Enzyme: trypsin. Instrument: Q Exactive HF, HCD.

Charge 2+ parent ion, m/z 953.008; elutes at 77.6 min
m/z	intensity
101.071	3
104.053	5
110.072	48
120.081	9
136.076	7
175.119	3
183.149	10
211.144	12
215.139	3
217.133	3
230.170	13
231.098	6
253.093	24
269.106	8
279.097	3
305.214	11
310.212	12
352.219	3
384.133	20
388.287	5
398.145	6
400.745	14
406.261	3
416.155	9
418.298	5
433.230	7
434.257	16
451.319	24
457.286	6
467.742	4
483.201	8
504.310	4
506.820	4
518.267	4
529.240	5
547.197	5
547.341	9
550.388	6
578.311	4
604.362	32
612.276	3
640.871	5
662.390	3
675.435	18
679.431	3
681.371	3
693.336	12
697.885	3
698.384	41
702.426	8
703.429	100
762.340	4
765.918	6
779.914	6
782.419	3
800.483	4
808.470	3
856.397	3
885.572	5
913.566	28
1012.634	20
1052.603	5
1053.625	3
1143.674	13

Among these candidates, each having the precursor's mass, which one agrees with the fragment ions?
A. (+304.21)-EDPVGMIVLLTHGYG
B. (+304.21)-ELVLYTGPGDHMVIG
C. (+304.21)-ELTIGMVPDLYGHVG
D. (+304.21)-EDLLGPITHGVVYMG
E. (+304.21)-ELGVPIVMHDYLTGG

Select E ((+304.21)-ELGVPIVMHDYLTGG). Per candidate, the matched b and y ions number 1 for A, 2 for B, 2 for C, 3 for D and 12 for E.

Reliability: secure
Annotation: 104.053 -> immonium M, 110.072 -> immonium H, 136.076 -> immonium Y, 183.149 -> PI-CO internal, 211.144 -> PI internal, 215.139 -> LT internal, 253.093 -> HD internal, 269.106 -> MH internal, 279.097 -> DY internal, 305.214 -> whole tag, 310.212 -> VPI internal, 384.133 -> MHD internal, 406.261 -> a1, 416.155 -> HDY internal, 434.257 -> b1, 483.201 -> VMHD internal, 529.240 -> HDYL internal, 547.197 -> MHDY internal, 547.341 -> b2, 578.311 -> PIVMH internal, 604.362 -> b3, 640.871 -> b9 2+, 675.435 -> a4, 693.336 -> PIVMHD internal, 698.384 -> b10 2+, 703.429 -> b4, 762.340 -> y7, 779.914 -> b11 2+, 800.483 -> b5, 885.572 -> a6, 913.566 -> b6, 1012.634 -> b7, 1143.674 -> b8